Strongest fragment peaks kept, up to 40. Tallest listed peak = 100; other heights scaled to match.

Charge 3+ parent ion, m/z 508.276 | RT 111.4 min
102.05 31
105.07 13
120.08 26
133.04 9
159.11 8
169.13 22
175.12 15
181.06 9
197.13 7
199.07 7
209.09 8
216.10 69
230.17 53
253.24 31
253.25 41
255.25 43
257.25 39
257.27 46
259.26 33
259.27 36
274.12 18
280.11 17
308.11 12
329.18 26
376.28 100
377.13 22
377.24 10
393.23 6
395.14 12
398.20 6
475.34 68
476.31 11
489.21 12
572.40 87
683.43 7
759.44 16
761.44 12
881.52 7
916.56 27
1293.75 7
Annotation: imm(E) = 102.05, imm(F) = 120.08, imm(C(cam)) = 133.04, b2-17 = 199.07, b2 = 216.10, cleaved tag = 230.17, b3 = 329.18, y1 = 376.28, C[+57.0215]FS-18 internal = 377.13, C[+57.0215]FS internal = 395.14, y2 = 475.34, b4 = 489.21, y3 = 572.40, y4-18 = 683.43
Plausible peptides:
#1 SQIC[+57.0215]FSVEPVK[+229.1629] (confidence 99%)
Mods: carbamidomethylation on C4 and a TMT 6/10/11-plex tag on K11; Chemical formula: C65[13C]4H112N15[15N]O20S; Calculated mass: 1521.8064 Da; Matched intensity: 51%; Bond coverage: 6 of 10; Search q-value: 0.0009; Source protein: Vitellogenin (MGAL_10B083961, A0A8B6F3S5); Protein positions: 2475-2485; Order not fixed by the main ion series: S1-Q2, F5-E8

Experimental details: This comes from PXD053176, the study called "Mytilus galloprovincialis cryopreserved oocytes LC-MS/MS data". This one is from Mytilus galloprovincialis. Experimental condition: material: oocytes; multiplexed conditions: seawater control, DMSO 1.5 M, ethylene glycol 1.5 M, each cryoprotectant with flash freezing or monitored slow freezing; fraction: 4. The digestion used trypsin. MS instrument: LTQ Orbitrap Elite.